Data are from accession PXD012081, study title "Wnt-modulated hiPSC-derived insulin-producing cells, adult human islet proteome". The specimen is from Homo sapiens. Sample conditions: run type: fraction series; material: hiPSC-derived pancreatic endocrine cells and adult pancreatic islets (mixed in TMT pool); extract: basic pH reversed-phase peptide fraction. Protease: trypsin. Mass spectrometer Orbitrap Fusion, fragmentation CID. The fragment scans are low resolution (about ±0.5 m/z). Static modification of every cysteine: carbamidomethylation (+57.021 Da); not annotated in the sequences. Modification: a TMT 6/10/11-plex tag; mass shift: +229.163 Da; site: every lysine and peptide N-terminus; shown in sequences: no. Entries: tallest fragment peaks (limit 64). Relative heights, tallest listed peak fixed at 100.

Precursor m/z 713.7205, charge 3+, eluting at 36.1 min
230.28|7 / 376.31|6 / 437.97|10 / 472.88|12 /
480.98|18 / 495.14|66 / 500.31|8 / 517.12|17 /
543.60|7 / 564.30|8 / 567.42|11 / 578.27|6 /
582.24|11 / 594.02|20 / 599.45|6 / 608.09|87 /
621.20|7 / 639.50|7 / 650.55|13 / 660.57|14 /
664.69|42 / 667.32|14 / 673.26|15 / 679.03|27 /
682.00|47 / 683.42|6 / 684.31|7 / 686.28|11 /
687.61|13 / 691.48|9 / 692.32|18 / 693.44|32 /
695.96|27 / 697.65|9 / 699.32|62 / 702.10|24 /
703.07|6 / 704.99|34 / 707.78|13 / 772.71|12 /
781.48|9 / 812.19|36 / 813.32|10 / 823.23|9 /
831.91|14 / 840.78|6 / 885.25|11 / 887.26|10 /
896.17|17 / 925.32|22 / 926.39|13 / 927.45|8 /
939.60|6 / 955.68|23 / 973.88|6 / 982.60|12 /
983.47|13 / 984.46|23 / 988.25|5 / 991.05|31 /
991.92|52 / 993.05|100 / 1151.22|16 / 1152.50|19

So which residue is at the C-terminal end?
It is arginine (R).

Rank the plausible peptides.
GTEKNPEISFTQSSR
Chance of being right: 0.99

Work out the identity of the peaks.
578.27 = y5; 925.32 = y8; 517.12 = b3; 437.97 = b4++; 988.25 = b5; 495.14 = b5++; 608.09 = b7++; 664.69 = b8++; 781.48 = b10++; 831.91 = b11++; 896.17 = b12++; 939.60 = b13++; 983.47 = b14++; 973.88 = b14-H2O++; 812.19 = y7 or y12++; 926.39 = y8 isotope

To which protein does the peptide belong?
Histone-lysine N-methyltransferase SETD2 (SETD2, Q9BYW2), residues 1136 to 1150.

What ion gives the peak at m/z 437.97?
The signal at m/z 437.97 is annotated b4++: the first 4 residues (GTEK), charge 2+.

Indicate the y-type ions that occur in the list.
y5 and y8.

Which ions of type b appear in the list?
b3, b4, b5, b7, b8, b10, b11, b12, b13 and b14.